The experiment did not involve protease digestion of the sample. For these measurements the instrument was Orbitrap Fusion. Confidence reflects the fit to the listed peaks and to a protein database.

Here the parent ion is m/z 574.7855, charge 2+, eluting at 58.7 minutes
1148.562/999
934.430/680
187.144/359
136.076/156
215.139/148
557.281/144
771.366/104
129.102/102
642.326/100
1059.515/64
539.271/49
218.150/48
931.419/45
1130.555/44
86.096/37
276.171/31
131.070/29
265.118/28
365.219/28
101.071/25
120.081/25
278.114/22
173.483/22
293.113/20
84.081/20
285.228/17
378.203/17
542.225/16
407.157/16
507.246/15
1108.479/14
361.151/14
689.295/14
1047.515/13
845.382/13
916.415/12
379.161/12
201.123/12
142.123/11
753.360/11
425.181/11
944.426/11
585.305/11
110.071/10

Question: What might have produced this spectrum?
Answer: TLYEGGYFKA
Assignment confidence: 99%
Alternative assignments: -

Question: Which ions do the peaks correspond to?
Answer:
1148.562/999 [precursor]
934.430/680 [y8]
187.144/359 [a2]
136.076/156 [imm. Y]
215.139/148 [b2]
557.281/144 [n/a]
771.366/104 [y7]
129.102/102 [n/a]
642.326/100 [y6]
1059.515/64 [b9]
539.271/49 [n/a]
218.150/48 [y2]
931.419/45 [b8]
1130.555/44 [n/a]
86.096/37 [imm. L/I]
276.171/31 [internal FK]
131.070/29 [n/a]
265.118/28 [internal YE-CO]
365.219/28 [y3]
101.071/25 [n/a]
120.081/25 [imm. F]
278.114/22 [internal GGY]
173.483/22 [n/a]
293.113/20 [internal YE]
84.081/20 [imm. K-NH3]
285.228/17 [n/a]
378.203/17 [b3]
542.225/16 [n/a]
407.157/16 [internal YEGG]
507.246/15 [b4]
1108.479/14 [n/a]
361.151/14 [n/a]
689.295/14 [n/a]
1047.515/13 [y9]
845.382/13 [n/a]
916.415/12 [y8-H2O]
379.161/12 [n/a]
201.123/12 [y2-NH3]
142.123/11 [n/a]
753.360/11 [y7-H2O]
425.181/11 [internal GGYF]
944.426/11 [n/a]
585.305/11 [y5]
110.071/10 [n/a]

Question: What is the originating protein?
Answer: Ubiquitin-conjugating enzyme E2 R2 (UBE2R2, Q712K3), residues 51 to 60.

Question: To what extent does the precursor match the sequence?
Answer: Error in ppm: +1.3 (calculated m/z 574.7848).

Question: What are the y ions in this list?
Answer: y2, y3, y5, y6, y7, y8 and y9.

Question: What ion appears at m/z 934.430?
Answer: m/z 934.430, ion y8, the last 8 residues (YEGGYFKA), charge 1+.